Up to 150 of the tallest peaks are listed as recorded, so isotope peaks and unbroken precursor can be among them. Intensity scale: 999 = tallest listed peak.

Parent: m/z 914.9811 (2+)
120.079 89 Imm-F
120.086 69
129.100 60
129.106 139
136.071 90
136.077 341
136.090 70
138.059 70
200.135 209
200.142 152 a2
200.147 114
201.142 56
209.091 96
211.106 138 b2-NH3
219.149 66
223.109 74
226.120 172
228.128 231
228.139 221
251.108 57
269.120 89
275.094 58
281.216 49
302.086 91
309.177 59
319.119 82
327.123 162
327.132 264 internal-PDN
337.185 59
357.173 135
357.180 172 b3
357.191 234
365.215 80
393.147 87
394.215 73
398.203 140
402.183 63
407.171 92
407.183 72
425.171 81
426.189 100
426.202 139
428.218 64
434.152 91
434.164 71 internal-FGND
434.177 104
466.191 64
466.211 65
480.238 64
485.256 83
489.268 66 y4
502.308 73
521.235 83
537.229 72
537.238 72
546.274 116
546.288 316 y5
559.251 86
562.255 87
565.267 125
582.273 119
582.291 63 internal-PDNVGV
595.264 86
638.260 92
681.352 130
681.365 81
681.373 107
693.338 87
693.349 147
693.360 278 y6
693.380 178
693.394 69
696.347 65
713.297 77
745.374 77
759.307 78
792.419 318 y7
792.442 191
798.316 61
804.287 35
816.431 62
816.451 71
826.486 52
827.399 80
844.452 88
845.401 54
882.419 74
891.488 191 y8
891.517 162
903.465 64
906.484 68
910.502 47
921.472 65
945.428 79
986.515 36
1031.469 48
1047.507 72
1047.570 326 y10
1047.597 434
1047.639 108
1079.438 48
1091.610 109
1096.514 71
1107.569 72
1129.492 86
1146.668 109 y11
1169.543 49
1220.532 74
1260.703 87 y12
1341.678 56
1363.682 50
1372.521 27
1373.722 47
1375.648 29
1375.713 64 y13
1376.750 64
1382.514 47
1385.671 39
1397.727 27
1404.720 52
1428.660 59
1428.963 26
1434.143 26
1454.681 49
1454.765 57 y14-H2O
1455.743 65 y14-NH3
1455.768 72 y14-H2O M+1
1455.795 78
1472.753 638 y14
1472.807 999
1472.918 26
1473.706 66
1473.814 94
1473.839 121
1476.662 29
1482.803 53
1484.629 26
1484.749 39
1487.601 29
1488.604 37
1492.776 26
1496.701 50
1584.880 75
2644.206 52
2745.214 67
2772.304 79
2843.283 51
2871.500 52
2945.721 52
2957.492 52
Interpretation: NLEPDNVGVVVFGNDKL, 99%
Modifications: none
Monoisotopic mass: 1827.9367 Da
Error: +6.0 ppm
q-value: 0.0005
From protein: ATP synthase F(1) complex subunit alpha, mitochondrial (ATP5F1A, P25705)
Location: 108-124
Organism: Homo sapiens
Measured neutral mass: 1827.948 Da

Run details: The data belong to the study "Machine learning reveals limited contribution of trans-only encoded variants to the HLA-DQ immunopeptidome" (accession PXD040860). Sampled organism(s): Homo sapiens. Conditions of this sample: run type: fraction series; strain: IHW09090; material: HLA-homozygous B lymphoblastoid cells; medium: RPMI with 15% fetal bovine serum and sodium pyruvate; extract: HLA-DQ-bound peptides (SPVL3 antibody affinity eluate); fraction: RP-HPLC fraction 24. The analysis was done without digesting the sample with a protease. The mass spectrometer used for acquisition was TripleTOF 5600.